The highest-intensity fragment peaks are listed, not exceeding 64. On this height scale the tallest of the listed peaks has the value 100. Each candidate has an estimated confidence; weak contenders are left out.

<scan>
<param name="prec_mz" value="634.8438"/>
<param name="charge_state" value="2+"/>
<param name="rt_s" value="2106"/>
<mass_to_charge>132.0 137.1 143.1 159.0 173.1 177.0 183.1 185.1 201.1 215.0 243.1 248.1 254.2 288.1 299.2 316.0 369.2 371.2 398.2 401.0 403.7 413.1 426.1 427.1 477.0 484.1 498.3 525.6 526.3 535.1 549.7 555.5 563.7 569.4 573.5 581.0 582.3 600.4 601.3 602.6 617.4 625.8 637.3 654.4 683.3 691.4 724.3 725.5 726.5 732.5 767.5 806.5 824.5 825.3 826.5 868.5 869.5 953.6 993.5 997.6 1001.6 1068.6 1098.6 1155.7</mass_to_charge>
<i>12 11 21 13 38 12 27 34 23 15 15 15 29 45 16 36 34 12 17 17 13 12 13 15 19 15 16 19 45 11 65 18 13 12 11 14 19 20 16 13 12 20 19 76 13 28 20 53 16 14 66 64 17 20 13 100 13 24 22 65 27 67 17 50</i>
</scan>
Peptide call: LSAETLQQVNR[Label:13C(6)15N(4)] (confidence 99%)
Mods: a heavy SILAC label on R11 | Formula: C46[13C]6H91N13[15N]4O19 | Precursor error: -2.3 ppm | Protein match: Pseudouridylate synthase 1 homolog (PUS1, Q9Y606) | Residues: 224-234 | Organism: Homo sapiens | Residues the ladder does not order: none
Interpreted peaks: y7 (868.5), y5 (654.4), y9 (1068.6), y6 (767.5), y8 (997.6), b7-H2O (725.5), y10 (1155.7), y4 (526.3), a2 (173.1), y1 (185.1), b3-H2O (254.2), b2-H2O (183.1), b9-NH3 (953.6), b2 (201.1), precursor-H2O 2+ (625.8), y5-NH3 (637.3), y3 (398.2), b7-H2O 13C (726.5), y2 (299.2), y7 13C (869.5), y9 2+ (535.1)

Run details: Biological source: Homo sapiens. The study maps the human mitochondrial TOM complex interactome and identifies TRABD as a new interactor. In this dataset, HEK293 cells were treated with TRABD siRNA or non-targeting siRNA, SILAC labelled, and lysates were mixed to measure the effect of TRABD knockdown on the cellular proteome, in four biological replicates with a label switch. Experimental condition: strain: HEK293 Flp-In T-REx; material: whole cell lysate; medium: SILAC DMEM high glucose with 10% dialyzed FBS; time: 72 h after siRNA transfection; silac mix: TRABD siRNA versus non-targeting siRNA. Digest: trypsin. The measurements used Orbitrap Ascend as the mass spectrometer and HCD for fragmentation. Expect fragment mass errors of up to 0.5 m/z.